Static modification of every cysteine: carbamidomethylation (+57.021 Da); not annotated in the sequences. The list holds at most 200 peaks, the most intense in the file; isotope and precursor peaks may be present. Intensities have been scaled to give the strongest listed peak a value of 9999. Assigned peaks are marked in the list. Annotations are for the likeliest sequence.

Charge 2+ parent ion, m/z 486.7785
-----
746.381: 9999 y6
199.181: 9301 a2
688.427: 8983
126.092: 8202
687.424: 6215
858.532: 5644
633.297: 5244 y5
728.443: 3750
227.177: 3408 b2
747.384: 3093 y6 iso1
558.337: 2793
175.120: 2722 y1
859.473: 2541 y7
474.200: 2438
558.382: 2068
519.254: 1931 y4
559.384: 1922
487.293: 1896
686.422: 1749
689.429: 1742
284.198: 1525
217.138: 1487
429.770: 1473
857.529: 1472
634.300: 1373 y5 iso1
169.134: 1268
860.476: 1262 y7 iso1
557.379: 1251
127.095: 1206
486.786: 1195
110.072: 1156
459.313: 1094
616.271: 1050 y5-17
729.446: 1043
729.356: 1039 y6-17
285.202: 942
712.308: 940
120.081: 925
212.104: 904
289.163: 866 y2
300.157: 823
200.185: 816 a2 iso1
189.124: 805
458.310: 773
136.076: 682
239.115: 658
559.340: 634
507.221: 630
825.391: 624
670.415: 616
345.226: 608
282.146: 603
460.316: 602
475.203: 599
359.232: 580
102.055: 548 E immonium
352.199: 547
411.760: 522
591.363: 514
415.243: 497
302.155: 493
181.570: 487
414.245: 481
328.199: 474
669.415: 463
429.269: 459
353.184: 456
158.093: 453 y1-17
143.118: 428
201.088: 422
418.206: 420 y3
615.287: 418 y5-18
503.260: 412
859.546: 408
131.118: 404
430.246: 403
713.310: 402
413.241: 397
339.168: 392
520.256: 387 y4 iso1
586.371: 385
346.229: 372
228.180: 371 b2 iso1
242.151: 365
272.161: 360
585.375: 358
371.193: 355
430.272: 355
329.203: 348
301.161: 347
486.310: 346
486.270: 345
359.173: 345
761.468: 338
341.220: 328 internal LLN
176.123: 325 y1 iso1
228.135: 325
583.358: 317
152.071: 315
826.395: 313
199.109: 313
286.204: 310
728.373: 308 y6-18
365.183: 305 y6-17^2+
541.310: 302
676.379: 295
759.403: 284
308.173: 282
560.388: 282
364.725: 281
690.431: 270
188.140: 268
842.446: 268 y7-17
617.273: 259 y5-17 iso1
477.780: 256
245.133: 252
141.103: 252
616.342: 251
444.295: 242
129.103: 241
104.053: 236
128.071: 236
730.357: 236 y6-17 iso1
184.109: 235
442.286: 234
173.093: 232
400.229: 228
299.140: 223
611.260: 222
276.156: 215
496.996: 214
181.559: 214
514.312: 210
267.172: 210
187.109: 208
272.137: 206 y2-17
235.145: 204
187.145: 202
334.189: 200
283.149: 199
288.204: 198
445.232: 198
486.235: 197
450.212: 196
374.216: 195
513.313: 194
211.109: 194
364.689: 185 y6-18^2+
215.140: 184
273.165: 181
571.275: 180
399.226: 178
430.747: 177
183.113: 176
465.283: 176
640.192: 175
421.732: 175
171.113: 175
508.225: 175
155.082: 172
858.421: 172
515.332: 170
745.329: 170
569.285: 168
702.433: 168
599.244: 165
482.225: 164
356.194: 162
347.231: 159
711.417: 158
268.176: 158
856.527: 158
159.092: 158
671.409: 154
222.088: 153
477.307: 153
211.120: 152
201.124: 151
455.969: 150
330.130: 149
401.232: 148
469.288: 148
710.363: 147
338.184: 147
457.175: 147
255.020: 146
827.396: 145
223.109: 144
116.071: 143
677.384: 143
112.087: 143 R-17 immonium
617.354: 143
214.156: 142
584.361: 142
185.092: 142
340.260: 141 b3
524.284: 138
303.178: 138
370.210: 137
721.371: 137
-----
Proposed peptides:
1) LLLNTENR 99%
Modifications: none | Formula: C41H73N13O14 | Species: Saccharomyces cerevisiae | Observed mass: 971.542 Da

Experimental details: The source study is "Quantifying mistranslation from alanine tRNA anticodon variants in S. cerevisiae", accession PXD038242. Source organism: Saccharomyces cerevisiae. Peptides were produced with trypsin as the protease. MS2 spectra: HCD, acquired on Orbitrap Eclipse.